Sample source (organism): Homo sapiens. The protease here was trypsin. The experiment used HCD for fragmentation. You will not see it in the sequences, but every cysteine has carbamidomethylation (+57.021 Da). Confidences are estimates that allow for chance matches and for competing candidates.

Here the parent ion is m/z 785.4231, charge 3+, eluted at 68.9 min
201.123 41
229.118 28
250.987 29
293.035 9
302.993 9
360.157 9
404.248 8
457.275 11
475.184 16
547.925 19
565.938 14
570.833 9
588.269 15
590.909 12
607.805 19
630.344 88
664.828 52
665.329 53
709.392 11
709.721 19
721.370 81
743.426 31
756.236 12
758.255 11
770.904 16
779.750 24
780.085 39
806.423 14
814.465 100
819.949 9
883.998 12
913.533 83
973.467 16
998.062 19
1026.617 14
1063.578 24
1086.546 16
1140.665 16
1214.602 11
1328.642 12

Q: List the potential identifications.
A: DIMDLKQELQNLVAIPEKEK, confident, 99%

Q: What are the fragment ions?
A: a2 201.123, b2 229.118, b3 360.157, y3 404.248, y8²⁺ 457.275, b4 475.184, y10²⁺ 570.833, b5 588.269, b10²⁺ 607.805, y5 630.344, b11²⁺ 664.828, b11²⁺ M+1 665.329, y18³⁺ 709.392, y18³⁺ M+1 709.721, b12²⁺ 721.370, y6 743.426, b13²⁺ 770.904, prec-NH3³⁺ 779.750, prec-NH3³⁺ M+1 780.085, b14²⁺ 806.423, y7 814.465, y14²⁺ 819.949, y15²⁺ 883.998, y8 913.533, b8 973.467, y17²⁺ 998.062, y9 1026.617, y18²⁺ 1063.578, b9 1086.546, y10 1140.665, b10 1214.602, b11 1328.642